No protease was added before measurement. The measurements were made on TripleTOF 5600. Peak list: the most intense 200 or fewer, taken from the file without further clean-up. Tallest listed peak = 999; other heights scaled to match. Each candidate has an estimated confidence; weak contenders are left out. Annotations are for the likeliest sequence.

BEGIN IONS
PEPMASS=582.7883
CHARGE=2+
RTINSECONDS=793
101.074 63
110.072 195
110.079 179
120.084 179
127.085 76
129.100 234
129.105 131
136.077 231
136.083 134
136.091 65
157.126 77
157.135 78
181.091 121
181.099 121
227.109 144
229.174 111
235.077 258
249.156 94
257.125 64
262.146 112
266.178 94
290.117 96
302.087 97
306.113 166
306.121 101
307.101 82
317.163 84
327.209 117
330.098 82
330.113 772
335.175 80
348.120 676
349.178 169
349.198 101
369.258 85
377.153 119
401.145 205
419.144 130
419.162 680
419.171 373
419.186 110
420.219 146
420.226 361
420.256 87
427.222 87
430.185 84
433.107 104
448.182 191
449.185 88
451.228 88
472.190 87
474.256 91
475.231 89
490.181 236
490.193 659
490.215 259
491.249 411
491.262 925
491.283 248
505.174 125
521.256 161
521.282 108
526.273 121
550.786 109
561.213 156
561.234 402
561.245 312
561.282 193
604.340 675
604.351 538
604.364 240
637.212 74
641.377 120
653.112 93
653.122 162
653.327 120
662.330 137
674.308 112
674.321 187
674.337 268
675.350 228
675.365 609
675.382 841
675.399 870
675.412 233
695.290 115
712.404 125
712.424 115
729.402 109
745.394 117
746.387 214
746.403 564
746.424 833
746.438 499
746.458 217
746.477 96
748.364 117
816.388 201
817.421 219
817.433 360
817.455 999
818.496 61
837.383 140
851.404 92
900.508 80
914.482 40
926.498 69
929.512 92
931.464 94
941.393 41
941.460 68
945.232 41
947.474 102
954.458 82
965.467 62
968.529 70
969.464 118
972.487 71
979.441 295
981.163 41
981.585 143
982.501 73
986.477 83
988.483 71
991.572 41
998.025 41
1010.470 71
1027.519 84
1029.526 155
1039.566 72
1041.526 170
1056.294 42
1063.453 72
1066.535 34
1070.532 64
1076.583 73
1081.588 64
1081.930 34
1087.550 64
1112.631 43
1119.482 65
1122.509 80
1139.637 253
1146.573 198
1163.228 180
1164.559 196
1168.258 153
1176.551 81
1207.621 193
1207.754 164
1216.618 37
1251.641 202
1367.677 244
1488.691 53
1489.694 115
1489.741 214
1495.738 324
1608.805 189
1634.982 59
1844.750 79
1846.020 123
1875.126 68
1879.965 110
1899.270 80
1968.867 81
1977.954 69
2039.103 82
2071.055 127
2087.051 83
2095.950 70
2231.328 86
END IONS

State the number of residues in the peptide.
12 residues in total.

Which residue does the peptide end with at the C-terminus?
S, that is, serine.

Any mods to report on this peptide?
Yes, report acetylation on the N-terminus and oxidation on M3.

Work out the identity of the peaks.
y2 262.146
y3 349.178
y4 420.219
y5 491.262
y6 604.340
y7 675.382
y8 746.424
y9 817.455
y11(2+) 526.273
b3 348.120
b4 419.162
b5 490.193
b6 561.234
b7 674.321
b9 816.388
y8-17 729.402
y10-17 947.474
b3-18 330.113
b4-18 401.145
b5-18 472.190
b11-18 1041.526
b11-18(2+) 521.256
parent-64(2+) 550.786
M[+15.9949]AA internal 290.117
SM[+15.9949]A internal 306.113

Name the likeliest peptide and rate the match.
1) [+42.0106]-ASM[+15.9949]AAAIAASRS | 99%

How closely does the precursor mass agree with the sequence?
Calculated m/z: 582.7875; error: +1.4 ppm.

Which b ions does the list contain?
b3, b4, b5, b6, b7 and b9.